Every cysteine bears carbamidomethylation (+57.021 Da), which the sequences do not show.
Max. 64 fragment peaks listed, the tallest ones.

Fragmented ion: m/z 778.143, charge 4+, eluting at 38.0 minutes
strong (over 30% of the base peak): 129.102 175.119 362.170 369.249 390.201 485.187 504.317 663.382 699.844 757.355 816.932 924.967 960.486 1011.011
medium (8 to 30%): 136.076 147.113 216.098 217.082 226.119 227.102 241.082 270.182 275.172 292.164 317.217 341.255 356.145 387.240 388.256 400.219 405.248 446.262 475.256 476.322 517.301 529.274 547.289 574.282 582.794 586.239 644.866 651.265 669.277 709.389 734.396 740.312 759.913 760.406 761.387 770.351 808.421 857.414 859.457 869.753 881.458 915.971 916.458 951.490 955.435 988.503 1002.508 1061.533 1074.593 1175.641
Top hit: YKLVPEEETTASENTEITSERQKEGIK, secure
PTMs: none
Chemical formula: C132H217N35O51
Monoisotopic mass: 3108.5463 Da
Explained intensity: 56%
Protein match: Remodeling and spacing factor 1 (RSF1, Q96T23)
Organism: Homo sapiens
Residues whose order the peaks leave open: Y1-K2, P5-E7, S19-K23, G25-I26
Peak labels:
y1-18 129.102
imm. Y 136.076
y1 147.113
int NT 216.098
int SE 217.082
int PE 227.102
b2 292.164
y3 317.217
int KLV 341.255
int PEE 356.145
b3-18 387.240
b3 405.248
y4 446.262
a4 476.322
int PEEE 485.187
b4 504.317
int PEEET 586.239
y11(2+) 644.866
y12(2+) 709.389
y13(2+) 759.913
y14-17(2+) 808.421
y14(2+) 816.932
b7 859.457
y15(2+) 881.458
y16-18(2+) 915.971
y16-17(2+) 916.458
y16(2+) 924.967
y17-18(2+) 951.490
y17(2+) 960.486
b8 988.503
y18-17(2+) 1002.508
y18(2+) 1011.011
y19(2+) 1061.533
y9 1074.593
y10 1175.641

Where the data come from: This sample is of Homo sapiens origin. Experimental condition: clinical group: histologically normal; time: fetal; material: ovary; extract: basic reversed-phase peptide fractionation; method: basic reversed-phase fractionation, LTQ Orbitrap Elite; fraction: 18. Digestion: trypsin. Precursors were fragmented using HCD.